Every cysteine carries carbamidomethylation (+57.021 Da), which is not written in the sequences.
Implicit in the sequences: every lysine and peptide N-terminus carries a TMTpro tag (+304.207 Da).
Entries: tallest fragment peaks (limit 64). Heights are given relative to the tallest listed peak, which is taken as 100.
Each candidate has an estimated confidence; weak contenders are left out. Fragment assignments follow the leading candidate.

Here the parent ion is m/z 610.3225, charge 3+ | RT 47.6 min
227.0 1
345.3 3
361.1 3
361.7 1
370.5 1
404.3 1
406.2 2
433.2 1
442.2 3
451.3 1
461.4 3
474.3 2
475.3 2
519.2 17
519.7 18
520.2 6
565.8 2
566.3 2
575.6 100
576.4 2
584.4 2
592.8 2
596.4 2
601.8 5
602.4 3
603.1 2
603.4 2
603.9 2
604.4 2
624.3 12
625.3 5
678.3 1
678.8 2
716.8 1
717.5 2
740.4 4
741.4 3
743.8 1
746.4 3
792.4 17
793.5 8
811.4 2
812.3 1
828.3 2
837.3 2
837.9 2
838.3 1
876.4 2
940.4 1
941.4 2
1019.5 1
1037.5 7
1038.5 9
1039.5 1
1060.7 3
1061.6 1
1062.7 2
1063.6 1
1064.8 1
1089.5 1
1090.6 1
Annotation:
  345.3 y3
  740.4 y6
  811.4 y7
  406.2 y7^2
  1037.5 y9
  519.7 y9^2
  461.4 b2
  624.3 b3
  792.4 b5
  625.3 b3 13C
  793.5 b5 13C
  812.3 y7 13C
Proposed sequence: VGYPAPEAHEEAVR
Match confidence: very high
Mods: only the fixed ones
Theoretical neutral mass: 1827.9440 Da
Error: +0.9 ppm
Backbone bonds with an ion: 6 of 13
Taxon: Streptomyces formicae
Measured neutral mass: 1827.946 Da
Residues the ladder does not order: V1-G2, P4-A5, P6-E7, H9-E11, A12-R14

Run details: In terms of species, the sample is from Streptomyces formicae. For digestion, trypsin was used. Acquisition details: instrument Orbitrap Eclipse, fragmentation CID. Fragment m/z values are accurate only to about 0.5.